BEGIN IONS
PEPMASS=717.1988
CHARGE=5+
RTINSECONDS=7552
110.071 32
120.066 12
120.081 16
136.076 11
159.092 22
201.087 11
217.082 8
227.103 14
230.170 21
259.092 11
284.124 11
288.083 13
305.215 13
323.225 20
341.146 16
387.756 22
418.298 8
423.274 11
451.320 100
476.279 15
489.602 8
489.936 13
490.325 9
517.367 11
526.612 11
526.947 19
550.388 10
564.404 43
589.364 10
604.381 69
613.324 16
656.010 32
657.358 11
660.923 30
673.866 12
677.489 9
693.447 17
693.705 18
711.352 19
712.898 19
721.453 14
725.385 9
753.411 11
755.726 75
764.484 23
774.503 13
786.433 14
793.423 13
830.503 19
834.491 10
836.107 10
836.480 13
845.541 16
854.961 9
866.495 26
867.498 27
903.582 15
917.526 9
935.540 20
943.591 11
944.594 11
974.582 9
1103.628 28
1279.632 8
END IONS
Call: [TMTpro]-K[TMTpro]LEGDASDFHEQIADLQAQIAELK[TMTpro]
P(correct): 0.98
Mods: a TMTpro tag on the N-terminus, a TMTpro tag on K1 and a TMTpro tag on K24
Formula: C140[13C]21H260N34[15N]6O50
Matched intensity: 39%
Cleavages seen: 14 of 23
Protein match: Myosin-11 (MYH11, P35749)
Species: Homo sapiens
Peak labels:
110.071 → immonium H
120.081 → immonium F
305.215 → intact tag
451.320 → y1+
490.325 → b3++
564.404 → y2+
613.324 → b11+++
656.010 → b12+++
693.447 → y3+
693.705 → b13+++
712.898 → b8++
755.726 → b15+++
764.484 → y4+
786.433 → b9++
793.423 → b16+++
836.107 → b17+++
854.961 → b10++

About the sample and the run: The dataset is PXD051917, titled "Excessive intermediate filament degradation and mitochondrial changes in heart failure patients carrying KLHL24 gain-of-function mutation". Sample origin: Homo sapiens. Digested with trypsin. MS/MS on Orbitrap Exploris 480, fragmentation by HCD.